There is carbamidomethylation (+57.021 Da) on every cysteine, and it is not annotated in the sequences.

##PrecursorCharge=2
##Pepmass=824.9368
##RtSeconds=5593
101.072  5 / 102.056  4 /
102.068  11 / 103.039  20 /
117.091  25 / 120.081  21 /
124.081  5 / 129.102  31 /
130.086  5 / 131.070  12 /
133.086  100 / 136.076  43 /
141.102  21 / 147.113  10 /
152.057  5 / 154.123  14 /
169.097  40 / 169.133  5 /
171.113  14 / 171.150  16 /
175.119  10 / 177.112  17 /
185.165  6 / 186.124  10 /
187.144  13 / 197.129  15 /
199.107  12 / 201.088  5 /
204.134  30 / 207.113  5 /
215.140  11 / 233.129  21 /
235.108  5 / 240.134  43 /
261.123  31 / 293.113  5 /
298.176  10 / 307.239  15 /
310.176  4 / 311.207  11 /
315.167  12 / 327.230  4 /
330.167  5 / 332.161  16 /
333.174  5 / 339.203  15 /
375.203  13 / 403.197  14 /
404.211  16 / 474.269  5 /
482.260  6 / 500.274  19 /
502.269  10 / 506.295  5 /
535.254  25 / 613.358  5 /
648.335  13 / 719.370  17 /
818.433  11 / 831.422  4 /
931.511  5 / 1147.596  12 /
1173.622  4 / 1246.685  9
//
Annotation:
mz,ion
147.113,y1
204.134,y2
333.174,y3
404.211,y4
535.254,y5
648.335,y6
719.370,y7
818.433,y8
931.511,y9
1147.596,y11
1246.685,y12
261.123,b2
332.161,b3
403.197,b4
502.269,b5
831.422,b8
129.102,y1-H2O
130.086,y1-NH3
186.124,y2-H2O
315.167,y3-H2O
233.129,a2
375.203,a4
474.269,a5
240.134,int. PAA
330.167,int. DTI
339.203,int. PAAV
102.056,E immonium
136.076,Y immonium
Putative peptide: YPAAVDTIVAIMAEGK
ID confidence: very high, 99%
Modified residues: none | Theoretical neutral mass: 1647.8542 Da | Precursor mass error: +2.9 ppm | Explained intensity: 47% | Bond coverage: 13 of 15 | Protein: Malignant T-cell-amplified sequence 1 (MCTS1, Q9ULC4) | Protein's organism: Homo sapiens | Observed mass: 1647.859 Da

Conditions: Sample from Homo sapiens. The sample: material: primary macrophages; treatment: uninfected; time: 6 h; extract: phosphopeptide enrichment (iron affinity); method: Q Exactive positive DDA top10 HCD, 110 min gradient. Tandem mass spectra were obtained by HCD.